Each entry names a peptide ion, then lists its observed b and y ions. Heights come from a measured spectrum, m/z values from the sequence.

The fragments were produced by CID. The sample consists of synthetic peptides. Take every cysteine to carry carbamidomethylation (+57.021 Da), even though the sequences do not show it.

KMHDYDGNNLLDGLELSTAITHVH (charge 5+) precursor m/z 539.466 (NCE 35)
156.077	1	y1+
165.089	1	y4+++
171.414	1	b4+++
199.104	1	b3++
226.462	1	y6+++
247.130	1	y4++
255.145	1	y2+
260.143	1	b2+
260.145	1	y7+++
264.111	1	b6+++
283.118	1	b7+++
289.156	1	y8+++
303.672	1	y5++
321.133	1	b8+++
326.850	1	y9+++
338.150	1	b5++
339.190	1	y6++
359.147	2	b9+++
369.865	1	y10+++
389.714	1	y7++
392.204	1	y3+
395.663	1	b6++
396.842	19	b10+++
397.202	19	b3+
424.174	1	b7++
426.566	1	y12+++
433.230	3	y8++
464.909	7	y13+++
472.879	6	b12+++
481.195	4	b8++
489.772	7	y9++
491.886	2	b13+++
493.252	2	y4+
512.229	7	b4+
529.580	15	b14+++
538.217	1	b9++
540.298	1	y15+++
554.293	8	y10++
572.595	3	b15+++
578.312	1	y16+++
594.759	43	b10++
606.336	1	y5+
610.289	1	b16+++
610.835	2	y11++
616.327	1	y17+++
635.334	1	y18+++
639.300	14	b17+++
639.346	14	y12++
651.301	7	b11++
673.676	1	y19+++
675.292	1	b5+
677.373	4	y6+
696.859	100	y13++
708.814	4	b12++
728.031	1	y20+++
734.356	1	b20+++
737.325	8	b13++
753.402	70	y14++
766.373	1	y21+++
778.421	1	y7+
790.319	1	b6+
793.867	1	b14++
809.944	1	y15++
812.059	1	y22+++
813.725	1	b22+++
846.748	1	b23+++
847.340	1	b7+
855.739	1	y23+++
858.388	1	b15++
865.453	1	y8+
952.497	1	y18++
958.446	1	b17++
961.383	1	b8+
978.537	1	y9+
1008.970	1	b18++
1044.489	1	b19++
1075.426	1	b9+
1107.579	1	y10+
1217.585	1	y22++
1220.663	1	y11+
1269.618	1	b23++
1277.685	1	y12+

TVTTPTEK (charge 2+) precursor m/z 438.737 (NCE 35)
147.113	1	y1+
201.123	30	b2+
276.155	1	y2+
288.155	1	y5++
302.171	1	b3+
338.679	4	y6++
377.203	1	y3+
388.213	1	y7++
403.219	4	b4+
474.256	1	y4+
500.271	1	b5+
575.304	1	y5+
601.319	1	b6+
676.351	100	y6+
730.362	2	b7+

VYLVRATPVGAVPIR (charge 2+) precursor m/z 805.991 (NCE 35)
263.139	14	b2+
288.203	1	y2+
356.229	1	y7++
376.223	19	b3+
385.256	32	y3+
402.242	11	b7++
455.279	1	y9++
475.292	5	b4+
484.324	11	y4+
500.303	7	b9++
555.361	8	y5+
564.332	8	b11++
568.849	10	y11++
612.383	26	y6+
618.383	8	y12++
631.393	32	b5+
662.393	3	b13++
674.925	16	y13++
702.430	8	b6+
711.451	5	y7+
756.456	16	y14++
808.504	9	y8+
900.530	3	b8+
909.552	53	y9+
980.589	100	y10+
999.599	12	b9+
1056.620	9	b10+
1127.657	33	b11+
1136.690	3	y11+
1226.726	99	b12+
1323.778	1	b13+
1348.842	1	y13+
1436.862	39	b14+

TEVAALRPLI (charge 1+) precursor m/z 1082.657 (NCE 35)
330.166	1	b3+
342.239	2	y3+
401.203	2	b4+
472.240	5	b5+
498.340	3	y4+
585.324	5	b6+
611.424	4	y5+
682.461	3	y6+
741.425	57	b7+
753.498	3	y7+
838.478	1	b8+
852.567	100	y8+
951.562	14	b9+
981.609	3	y9+

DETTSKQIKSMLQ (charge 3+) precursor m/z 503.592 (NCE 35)
147.076	6	y1+
245.077	8	b2+
260.160	4	y2+
331.653	1	b6++
346.124	3	b3+
360.210	1	y6++
391.201	1	y3+
395.682	2	b7++
424.239	4	y7++
447.172	4	b4+
452.225	3	b8++
478.233	2	y4+
488.286	5	y8++
516.272	2	b9++
531.802	2	y9++
534.204	1	b5+
559.788	3	b10++
582.326	4	y10++
606.328	5	y5+
625.308	20	b11++
632.850	27	y11++
662.299	3	b6+
681.850	100	b12++
697.371	2	y12++
719.412	3	y6+
790.358	3	b7+
847.471	1	y7+
903.442	9	b8+
975.566	1	y8+
1031.537	1	b9+
1118.569	1	b10+

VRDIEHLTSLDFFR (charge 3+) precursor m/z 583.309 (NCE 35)
175.119	1	y1+
235.132	1	y3++
256.177	2	b2+
322.187	2	y2+
349.187	1	y5++
371.204	8	b3+
375.698	100	b6++
432.240	65	b7++
443.227	1	y7++
469.256	36	y3+
482.764	26	b8++
484.288	2	b4+
499.769	3	y8++
526.280	11	b9++
568.298	13	y9++
584.283	1	y4+
613.330	29	b5+
640.336	33	b11++
689.362	7	y11++
697.367	14	y5+
713.870	5	b12++
746.875	3	y12++
750.389	49	b6+
784.399	47	y6+
787.404	4	b13++
824.926	1	y13++
863.473	3	b7+
885.446	86	y7+
964.521	1	b8+
998.531	14	y8+
1051.553	1	b9+
1135.589	1	y9+
1279.664	1	b11+

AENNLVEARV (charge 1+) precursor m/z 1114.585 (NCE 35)
315.130	1	b3+
345.224	13	y3+
429.173	2	b4+
474.267	2	y4+
542.257	6	b5+
573.336	2	y5+
641.325	4	b6+
686.420	6	y6+
770.368	2	b7+
800.462	7	y7+
841.405	3	b8+
914.505	100	y8+
997.506	31	b9+
1043.548	1	y9+

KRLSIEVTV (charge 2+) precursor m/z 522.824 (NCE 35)
219.134	37	y2+
243.163	3	b4++
285.203	4	b2+
318.202	5	y3+
364.227	6	b6++
398.287	4	b3+
413.761	46	b7++
447.245	12	y4+
464.285	100	b8++
485.319	5	b4+
560.329	1	y5+
598.404	13	b5+
647.361	1	y6+
727.446	27	b6+
760.445	1	y7+
826.515	84	b7+
916.546	5	y8+
927.562	4	b8+

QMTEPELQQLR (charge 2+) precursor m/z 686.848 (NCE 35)
260.106	6	b2+
288.203	3	y2+
329.206	2	y5++
361.154	18	b3+
416.262	10	y3+
442.253	28	y7++
490.197	22	b4+
544.320	17	y4+
557.299	10	y9++
587.249	4	b5+
657.404	9	y5+
716.292	2	b6+
786.447	4	y6+
829.376	22	b7+
883.500	100	y7+
957.435	6	b8+
1012.542	8	y8+
1085.493	4	b9+
1113.590	18	y9+
1198.577	4	b10+
1244.630	1	y10+

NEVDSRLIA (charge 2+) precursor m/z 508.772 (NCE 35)
203.139	4	y2+
236.666	1	y4++
244.093	19	b2+
280.182	1	y5++
316.223	1	y3+
337.695	1	y6++
343.161	17	b3+
351.164	1	b6++
387.229	1	y7++
407.706	24	b7++
451.751	1	y8++
458.188	3	b4+
464.248	100	b8++
472.324	2	y4+
545.220	1	b5+
559.356	5	y5+
674.383	28	y6+
701.321	4	b6+
773.452	37	y7+
814.405	34	b7+
902.494	1	y8+
927.489	1	b8+

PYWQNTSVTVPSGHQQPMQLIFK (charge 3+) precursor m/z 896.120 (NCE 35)
261.123	4	b2+
294.181	6	y2+
390.228	1	y6++
407.265	4	y3+
438.754	2	y7++
447.203	7	b3+
520.349	3	y4+
575.261	12	b4+
635.342	12	y10++
648.408	6	y5+
663.853	7	y11++
689.304	8	b5+
707.369	7	y12++
755.895	100	y13++
777.870	7	b14++
779.448	8	y6+
790.352	14	b6+
805.430	28	y14++
841.900	4	b15++
855.953	11	y15++
876.501	22	y7+
877.384	25	b7+
905.488	2	y16++
905.929	11	b16++
954.455	5	b17++
976.452	8	b8+
999.527	22	y18++
1004.560	11	y8+
1077.500	7	b9+
1084.005	5	b19++
1132.618	11	y9+
1140.547	13	b20++
1176.568	7	b10+
1197.089	10	b21++
1269.677	3	y10+
1270.623	6	b22++
1273.621	2	b11+
1326.699	1	y11+
1360.653	1	b12+
1413.731	3	y12+
1417.675	2	b13+
1510.783	15	y13+
1554.734	1	b14+
1609.852	1	y14+
1710.900	1	y15+
1809.968	1	y16+
1810.851	1	b16+

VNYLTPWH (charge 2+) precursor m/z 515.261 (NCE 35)
156.077	1	y1+
214.119	35	b2+
327.174	1	y5++
342.156	4	y2+
377.182	44	b3+
408.706	5	y6++
439.209	67	y3+
465.727	7	y7++
490.266	40	b4+
540.257	95	y4+
591.314	21	b5+
653.341	67	y5+
688.366	1	b6+
816.404	100	y6+
874.446	1	b7+
930.447	5	y7+